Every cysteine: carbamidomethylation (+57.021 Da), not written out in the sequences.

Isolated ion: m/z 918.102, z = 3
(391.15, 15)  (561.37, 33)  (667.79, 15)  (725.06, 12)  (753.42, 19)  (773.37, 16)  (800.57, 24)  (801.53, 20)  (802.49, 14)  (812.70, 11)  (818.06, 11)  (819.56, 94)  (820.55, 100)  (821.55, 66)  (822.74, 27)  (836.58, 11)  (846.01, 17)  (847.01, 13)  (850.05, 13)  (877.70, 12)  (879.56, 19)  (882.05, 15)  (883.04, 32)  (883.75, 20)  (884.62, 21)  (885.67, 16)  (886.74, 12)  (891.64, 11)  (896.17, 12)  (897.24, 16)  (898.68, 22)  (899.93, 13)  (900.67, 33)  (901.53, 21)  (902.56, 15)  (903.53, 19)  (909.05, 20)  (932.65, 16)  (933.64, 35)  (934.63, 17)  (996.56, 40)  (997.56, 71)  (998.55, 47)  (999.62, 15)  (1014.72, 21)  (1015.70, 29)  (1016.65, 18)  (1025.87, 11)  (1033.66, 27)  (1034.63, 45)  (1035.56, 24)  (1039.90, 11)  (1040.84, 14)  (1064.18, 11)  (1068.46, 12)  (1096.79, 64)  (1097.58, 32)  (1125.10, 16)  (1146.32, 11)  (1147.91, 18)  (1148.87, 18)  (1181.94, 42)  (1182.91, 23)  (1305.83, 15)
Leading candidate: FARPCTQMEAAAIGGEECVLGLTDR
Conf.: 0.90
Alternative assignments: none
PTMs: only the fixed ones | Calculated mass: 2751.2779 Da | Explained intensity: 18% | Order taken from the database: F1-A12, I13-E16, T23-R25
Marked peaks:
- b20 2+, 1096.79
- b22 2+, 1181.94
- y8, 933.64
- y5, 561.37
- y8 isotope, 934.63
- b16 2+, 846.01
- b21 2+, 1125.10
- y7, 773.37
- b12 2+, 667.79
- y3, 391.15
- b19 2+, 1039.90

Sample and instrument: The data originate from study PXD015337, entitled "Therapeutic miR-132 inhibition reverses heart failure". Derived from Rattus norvegicus. Sample details: material: neonatal rat cardiomyocytes, membrane protein fraction. Enzyme: trypsin. The instrument in this experiment was Orbitrap Fusion Lumos. Fragment tolerance: 0.5 m/z.